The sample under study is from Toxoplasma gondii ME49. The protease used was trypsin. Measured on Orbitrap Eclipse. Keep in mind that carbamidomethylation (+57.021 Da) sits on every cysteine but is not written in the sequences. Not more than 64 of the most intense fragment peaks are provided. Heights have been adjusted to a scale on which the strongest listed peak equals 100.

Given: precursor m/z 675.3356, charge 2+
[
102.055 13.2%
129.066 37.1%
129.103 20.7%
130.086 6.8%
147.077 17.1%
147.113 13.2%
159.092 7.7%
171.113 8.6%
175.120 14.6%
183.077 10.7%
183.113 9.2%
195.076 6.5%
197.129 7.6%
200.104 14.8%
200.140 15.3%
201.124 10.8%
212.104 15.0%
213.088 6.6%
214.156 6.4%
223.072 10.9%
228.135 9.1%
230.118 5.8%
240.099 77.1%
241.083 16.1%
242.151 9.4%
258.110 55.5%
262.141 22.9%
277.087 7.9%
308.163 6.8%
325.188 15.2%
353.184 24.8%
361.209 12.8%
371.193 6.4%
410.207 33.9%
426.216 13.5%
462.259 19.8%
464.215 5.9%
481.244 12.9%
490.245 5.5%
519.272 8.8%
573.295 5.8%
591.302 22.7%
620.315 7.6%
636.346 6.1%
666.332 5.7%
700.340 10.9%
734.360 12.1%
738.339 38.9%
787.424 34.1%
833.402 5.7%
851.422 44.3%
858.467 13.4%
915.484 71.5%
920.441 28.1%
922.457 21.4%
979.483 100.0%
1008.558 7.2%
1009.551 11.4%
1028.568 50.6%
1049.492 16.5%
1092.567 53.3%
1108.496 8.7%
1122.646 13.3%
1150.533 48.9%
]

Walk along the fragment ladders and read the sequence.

Precursor: m/z 675.3356; charge: 2+; neutral mass: 1348.657 Da.

Take water plus a proton (19.018) as the start and read the y series from the C-terminus:
y1 147.113: +128.095 = K
y2 262.141: +115.028 = D
y3 361.209: +99.068 = V
y4 462.259: +101.050 = T
y5 591.302: +129.043 = E
y6 738.339: +147.037 = M(+15.99)
y7 851.422: +113.083 = L/I
y8 922.457: +71.035 = A
y9 979.483: +57.026 = G
y10 1092.567: +113.084 = L/I
MH+ - last y ion: 257.10 = a mass that would fit A + W, or C(+57.02) + P, or E + Q

From a start of one proton (1.007), the b ions read from the N-terminal end:
b2 258.110: +257.103 = a mass that would fit A + W, or C(+57.02) + P, or E + Q
b3 371.193: +113.083 = L/I

What the steps support is (257.103 Da)LGALM[Oxidation]ETVDK; they leave the rest open. Each L may be isoleucine.

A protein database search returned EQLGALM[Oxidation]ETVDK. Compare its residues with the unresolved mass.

EQ accounts for the 257.103 gap (calc. 257.101).
The peptide's calculated mass is 1348.654 Da.

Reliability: very high, 99%
Fragment matches: a1 102.06, internal GA 129.07, y1-H2O 129.10, y1-NH3 130.09, y1 147.11, internal LG 171.11, internal TV-H2O 183.11, internal TV 201.12, internal QL-CO 214.16, a2 230.12, b2-H2O 240.10, b2-NH3 241.08, internal QL 242.15, b2 258.11, y2 262.14, internal M[Oxidation]E 277.09, b3-H2O 353.18, y3 361.21, b3 371.19, b4-H2O 410.21, y7^2 426.22, y4 462.26, b5-H2O 481.24, y9^2 490.25, y5-H2O 573.30, y5 591.30, parent-H2O^2 666.33, y6 738.34, y7-CH4SO 787.42, y7 851.42, y8-CH4SO 858.47, y9-CH4SO 915.48, y8 922.46, y9 979.48, y10-CH4SO 1028.57, y10 1092.57